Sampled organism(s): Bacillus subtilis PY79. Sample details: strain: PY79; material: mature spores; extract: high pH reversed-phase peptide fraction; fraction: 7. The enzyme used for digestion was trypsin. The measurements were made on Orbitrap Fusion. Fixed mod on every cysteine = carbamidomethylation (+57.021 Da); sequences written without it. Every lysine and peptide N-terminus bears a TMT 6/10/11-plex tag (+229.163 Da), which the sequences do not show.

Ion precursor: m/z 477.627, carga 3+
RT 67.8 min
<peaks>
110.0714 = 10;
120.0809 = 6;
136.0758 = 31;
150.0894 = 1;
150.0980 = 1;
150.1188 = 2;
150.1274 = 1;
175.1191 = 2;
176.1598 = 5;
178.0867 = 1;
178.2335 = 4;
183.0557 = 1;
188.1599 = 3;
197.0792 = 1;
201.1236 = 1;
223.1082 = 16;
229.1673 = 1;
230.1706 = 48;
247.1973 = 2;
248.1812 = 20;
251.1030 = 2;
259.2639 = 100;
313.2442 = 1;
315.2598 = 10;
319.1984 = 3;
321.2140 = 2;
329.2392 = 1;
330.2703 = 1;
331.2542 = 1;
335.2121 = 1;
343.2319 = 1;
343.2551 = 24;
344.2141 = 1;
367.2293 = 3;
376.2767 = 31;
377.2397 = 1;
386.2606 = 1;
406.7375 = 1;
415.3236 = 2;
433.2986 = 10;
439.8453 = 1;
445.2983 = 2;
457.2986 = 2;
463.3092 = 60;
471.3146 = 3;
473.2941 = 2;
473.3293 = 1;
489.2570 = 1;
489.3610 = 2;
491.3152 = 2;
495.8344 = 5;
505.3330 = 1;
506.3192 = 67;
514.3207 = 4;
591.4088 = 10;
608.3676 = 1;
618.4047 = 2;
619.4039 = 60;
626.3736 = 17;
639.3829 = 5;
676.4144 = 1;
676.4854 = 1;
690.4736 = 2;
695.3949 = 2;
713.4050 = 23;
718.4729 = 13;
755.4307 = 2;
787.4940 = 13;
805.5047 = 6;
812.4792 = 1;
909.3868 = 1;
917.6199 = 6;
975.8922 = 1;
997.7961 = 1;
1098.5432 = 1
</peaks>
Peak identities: 506.3192 [b2+]; 463.3092 [y2+]; 619.4039 [b3+]; 230.1706 [cleaved tag]; 376.2767 [y1+]; 136.0758 [imm Y]; 343.2551 [b1+]; 713.4050 [y4+]; 626.3736 [y3+]; 223.1082 [internal-SY-CO]; 787.4940 [b5-H2O+]; 718.4729 [b4+]; 591.4088 [a3+]; 315.2598 [a1+]; 805.5047 [b5+]; 445.2983 [y2-H2O+]; 690.4736 [a4+]; 251.1030 [internal-SY]; 695.3949 [y4-H2O+]; 608.3676 [y3-H2O+]; 406.7375 [y5++]; 812.4792 [y5+]
Possible identities:
1) IYLVSYSK | 0.99
Chemical formula: C63[13C]8H113N11[15N]2O17
Calculated mass: 1429.8586 Da
Share of listed intensity explained: 64%
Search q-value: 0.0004
Species: Bacillus subtilis
Precursor neutral mass: 1429.859 Da